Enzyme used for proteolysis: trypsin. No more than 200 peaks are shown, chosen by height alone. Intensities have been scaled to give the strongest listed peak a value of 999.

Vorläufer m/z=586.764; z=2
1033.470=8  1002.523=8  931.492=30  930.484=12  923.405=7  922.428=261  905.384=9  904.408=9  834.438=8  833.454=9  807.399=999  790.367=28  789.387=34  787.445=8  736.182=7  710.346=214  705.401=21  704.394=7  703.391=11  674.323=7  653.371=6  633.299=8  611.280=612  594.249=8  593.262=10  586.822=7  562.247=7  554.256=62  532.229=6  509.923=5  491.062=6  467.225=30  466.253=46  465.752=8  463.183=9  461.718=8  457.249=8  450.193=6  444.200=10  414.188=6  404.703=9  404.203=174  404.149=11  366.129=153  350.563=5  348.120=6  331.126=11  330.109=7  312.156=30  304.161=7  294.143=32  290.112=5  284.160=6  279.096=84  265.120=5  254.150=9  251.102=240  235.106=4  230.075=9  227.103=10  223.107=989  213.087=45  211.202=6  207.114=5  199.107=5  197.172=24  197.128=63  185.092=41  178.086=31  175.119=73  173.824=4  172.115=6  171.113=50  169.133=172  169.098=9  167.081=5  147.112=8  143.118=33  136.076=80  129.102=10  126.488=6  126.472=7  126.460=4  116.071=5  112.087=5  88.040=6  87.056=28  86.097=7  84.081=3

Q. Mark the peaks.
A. 807.399 [y7] | 223.107 [a2] | 611.280 [y5] | 922.428 [y8] | 251.102 [b2] | 710.346 [y6] | 404.203 [y7++] | 169.133 [internal-PV-CO] | 366.129 [b3] | 279.096 [internal-YD] | 136.076 [immonium Y] | 175.119 [y1] | 197.128 [internal-PV] | 554.256 [y4] | 213.087 [internal-DP] | 185.092 [internal-DP-CO] | 789.387 [y7-H2O] | 467.225 [y3] | 312.156 [internal-DPV] | 790.367 [y7-NH3] | 593.262 [y5-H2O] | 904.408 [y8-H2O] | 254.150 [internal-PVG] | 463.183 [b4] | 404.703 [y7++ iso1] | 594.249 [y5-NH3] | 461.718 [y8++] | 304.161 [y2] | 562.247 [b5] | 348.120 [b3-H2O] | 450.193 [y3-NH3] | 88.040 [immonium D] | 112.087 [immonium R-NH3]

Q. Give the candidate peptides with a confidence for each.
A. SYDPVGSYER
ID confidence: very strong, 99%
Competing matches: nothing close

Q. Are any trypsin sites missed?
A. No, none.